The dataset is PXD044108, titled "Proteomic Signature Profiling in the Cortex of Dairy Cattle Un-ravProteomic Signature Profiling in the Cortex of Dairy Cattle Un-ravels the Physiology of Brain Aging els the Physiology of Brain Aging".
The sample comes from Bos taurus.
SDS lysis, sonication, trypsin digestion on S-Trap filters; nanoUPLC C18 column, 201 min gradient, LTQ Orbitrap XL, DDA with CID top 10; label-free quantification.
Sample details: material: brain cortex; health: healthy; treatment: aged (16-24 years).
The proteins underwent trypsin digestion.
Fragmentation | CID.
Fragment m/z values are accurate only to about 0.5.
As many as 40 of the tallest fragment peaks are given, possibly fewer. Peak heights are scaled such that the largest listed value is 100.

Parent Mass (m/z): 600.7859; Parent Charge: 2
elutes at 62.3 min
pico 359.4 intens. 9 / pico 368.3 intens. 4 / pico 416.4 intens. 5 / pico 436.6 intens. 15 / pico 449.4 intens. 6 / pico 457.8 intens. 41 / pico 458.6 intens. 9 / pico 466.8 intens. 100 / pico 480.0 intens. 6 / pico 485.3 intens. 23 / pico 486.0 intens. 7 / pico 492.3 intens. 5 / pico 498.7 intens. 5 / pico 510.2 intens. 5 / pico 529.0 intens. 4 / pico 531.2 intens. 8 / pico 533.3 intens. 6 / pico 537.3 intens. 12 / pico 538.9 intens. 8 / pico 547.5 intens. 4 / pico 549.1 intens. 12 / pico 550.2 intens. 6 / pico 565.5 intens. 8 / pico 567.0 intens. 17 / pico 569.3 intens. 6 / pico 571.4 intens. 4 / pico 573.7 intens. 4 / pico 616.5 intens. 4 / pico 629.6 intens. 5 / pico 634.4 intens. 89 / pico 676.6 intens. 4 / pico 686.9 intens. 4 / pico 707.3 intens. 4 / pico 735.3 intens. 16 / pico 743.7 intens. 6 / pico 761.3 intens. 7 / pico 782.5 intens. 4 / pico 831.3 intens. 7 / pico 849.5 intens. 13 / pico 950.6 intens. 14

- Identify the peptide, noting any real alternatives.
  YSTNTPGGTFR
ID confidence: 0.99

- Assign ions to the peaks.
  466.8 (y9-H2O(2+)), 634.4 (y6), 567.0 (b5), 735.3 (y7), 950.6 (y9), 849.5 (y8), 549.1 (b5-H2O), 537.3 (y5), 359.4 (y7-H2O(2+)), 761.3 (b8-NH3), 449.4 (b4-NH3), 368.3 (y7(2+))

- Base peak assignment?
  m/z 466.8, ion y9-H2O(2+), the last 9 residues (TNTPGGTFR), charge 2+ after loss of water.